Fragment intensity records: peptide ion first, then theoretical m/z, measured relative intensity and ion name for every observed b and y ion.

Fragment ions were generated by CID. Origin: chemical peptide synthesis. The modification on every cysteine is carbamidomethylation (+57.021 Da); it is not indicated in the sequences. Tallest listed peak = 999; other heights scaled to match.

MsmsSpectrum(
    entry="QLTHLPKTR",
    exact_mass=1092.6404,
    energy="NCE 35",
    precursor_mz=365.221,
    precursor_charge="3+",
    msms=[(175.119,132,"y1"),(202.634,69,"y3(2+)"),(242.150,185,"b2"),(251.161,527,"y4(2+)"),(276.167,131,"y2"),(297.174,115,"b5(2+)"),(307.703,458,"y5(2+)"),(343.198,791,"b3"),(345.700,516,"b6(2+)"),(376.232,170,"y6(2+)"),(404.262,132,"y3"),(409.748,96,"b7(2+)"),(426.756,579,"y7(2+)"),(460.272,999,"b8(2+)"),(480.257,115,"b4"),(483.298,536,"y8(2+)"),(501.314,426,"y4"),(593.341,54,"b5"),(614.398,43,"y5"),(690.393,7,"b6"),(818.488,5,"b7"),(852.505,13,"y7")]
)

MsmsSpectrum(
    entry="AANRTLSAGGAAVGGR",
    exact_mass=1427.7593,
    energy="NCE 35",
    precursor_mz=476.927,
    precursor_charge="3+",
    msms=[(143.081,10,"b2"),(145.085,9,"y3(2+)"),(175.119,50,"y1"),(194.619,8,"y4(2+)"),(207.116,7,"b4(2+)"),(230.137,24,"y5(2+)"),(232.140,85,"y2"),(257.124,35,"b3"),(257.640,35,"b5(2+)"),(265.656,19,"y6(2+)"),(289.162,585,"y3"),(294.167,39,"y7(2+)"),(314.182,234,"b6(2+)"),(322.677,49,"y8(2+)"),(357.698,47,"b7(2+)"),(358.196,98,"y9(2+)"),(388.230,501,"y4"),(393.217,155,"b8(2+)"),(401.712,101,"y10(2+)"),(413.226,60,"b4"),(421.728,205,"b9(2+)"),(450.238,350,"b10(2+)"),(458.254,268,"y11(2+)"),(459.267,994,"y5"),(485.757,226,"b11(2+)"),(508.778,13,"y12(2+)"),(514.273,126,"b5"),(521.275,845,"b12(2+)"),(530.305,104,"y6"),(570.810,999,"b13(2+)"),(587.326,216,"y7"),(599.320,232,"b14(2+)"),(627.357,163,"b6"),(643.850,64,"y14(2+)"),(644.347,214,"y8"),(679.368,21,"y15(2+)"),(714.389,79,"b7"),(715.385,39,"y9"),(785.426,56,"b8"),(802.417,39,"y10"),(842.448,42,"b9"),(899.469,18,"b10"),(915.501,1,"y11"),(970.506,14,"b11"),(1016.548,2,"y12"),(1041.544,17,"b12")]
)

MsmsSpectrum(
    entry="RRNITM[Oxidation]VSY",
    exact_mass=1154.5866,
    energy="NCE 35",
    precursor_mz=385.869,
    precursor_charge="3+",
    msms=[(157.108,5,"b2(2+)"),(182.081,263,"y1"),(214.130,3,"b3(2+)"),(269.113,63,"y2"),(313.210,5,"b2"),(321.196,10,"b5(2+)"),(368.182,75,"y3"),(394.713,13,"b6(2+)"),(427.252,1,"b3"),(444.248,280,"b7(2+)"),(487.764,999,"b8(2+)"),(500.250,3,"y8(2+)"),(540.336,12,"b4"),(616.265,1,"y5"),(641.384,2,"b5"),(843.392,1,"y7")]
)

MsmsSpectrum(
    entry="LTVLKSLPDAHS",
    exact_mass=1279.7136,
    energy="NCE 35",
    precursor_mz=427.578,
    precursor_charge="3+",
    msms=[(215.090,103,"y4(2+)"),(215.139,103,"b2"),(243.109,4,"y2"),(263.616,145,"y5(2+)"),(278.197,2,"b5(2+)"),(314.146,37,"y3"),(314.207,37,"b3"),(320.158,4,"y6(2+)"),(321.713,2,"b6(2+)"),(363.674,2,"y7(2+)"),(378.255,32,"b7(2+)"),(427.722,1,"y8(2+)"),(429.173,1,"y4"),(484.264,101,"y9(2+)"),(484.295,101,"b9(2+)"),(519.813,1,"b10(2+)"),(526.226,165,"y5"),(533.798,999,"y10(2+)"),(555.386,9,"b5"),(584.322,140,"y11(2+)"),(588.343,10,"b11(2+)"),(639.310,4,"y6"),(642.419,16,"b6"),(726.342,16,"y7"),(755.503,36,"b7"),(854.437,4,"y8"),(967.521,1,"y9"),(967.582,1,"b9"),(1038.619,1,"b10")]
)

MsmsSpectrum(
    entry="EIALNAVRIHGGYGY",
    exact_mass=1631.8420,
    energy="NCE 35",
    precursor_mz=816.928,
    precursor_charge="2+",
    msms=[(239.103,16,"y2"),(243.134,15,"b2"),(314.171,54,"b3"),(402.166,56,"y3"),(427.255,19,"b4"),(434.256,8,"b8(2+)"),(459.187,19,"y4"),(511.264,10,"y9(2+)"),(516.209,160,"y5"),(541.298,28,"b5"),(546.783,10,"y10(2+)"),(559.327,120,"b10(2+)"),(587.838,133,"b11(2+)"),(603.804,68,"y11(2+)"),(612.335,48,"b6"),(616.349,274,"b12(2+)"),(653.268,519,"y6"),(660.346,241,"y12(2+)"),(695.865,460,"y13(2+)"),(697.881,677,"b13(2+)"),(711.404,43,"b7"),(726.391,563,"b14(2+)"),(752.407,123,"y14(2+)"),(766.352,198,"y7"),(867.505,295,"b8"),(922.453,473,"y8"),(980.589,582,"b9"),(1021.521,296,"y9"),(1092.558,258,"y10"),(1117.648,999,"b10"),(1174.669,126,"b11"),(1206.601,397,"y11"),(1231.691,46,"b12"),(1319.686,74,"y12"),(1390.723,77,"y13"),(1394.754,2,"b13"),(1451.775,2,"b14"),(1503.807,1,"y14")]
)

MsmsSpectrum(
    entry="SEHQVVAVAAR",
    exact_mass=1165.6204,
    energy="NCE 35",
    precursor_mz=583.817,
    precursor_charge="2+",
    msms=[(175.119,22,"y1"),(217.082,26,"b2"),(244.153,18,"y5(2+)"),(246.156,16,"y2"),(291.138,2,"b5(2+)"),(317.193,69,"y3"),(343.221,8,"y7(2+)"),(354.141,79,"b3"),(376.190,5,"b7(2+)"),(407.251,20,"y8(2+)"),(416.262,73,"y4"),(461.243,36,"b9(2+)"),(475.780,999,"y9(2+)"),(482.199,277,"b4"),(487.299,244,"y5"),(540.301,16,"y10(2+)"),(586.367,4,"y6"),(680.336,115,"b6"),(685.436,362,"y7"),(751.373,62,"b7"),(813.494,341,"y8"),(850.442,64,"b8"),(921.479,27,"b9"),(950.553,360,"y9"),(992.516,15,"b10"),(1079.596,7,"y10")]
)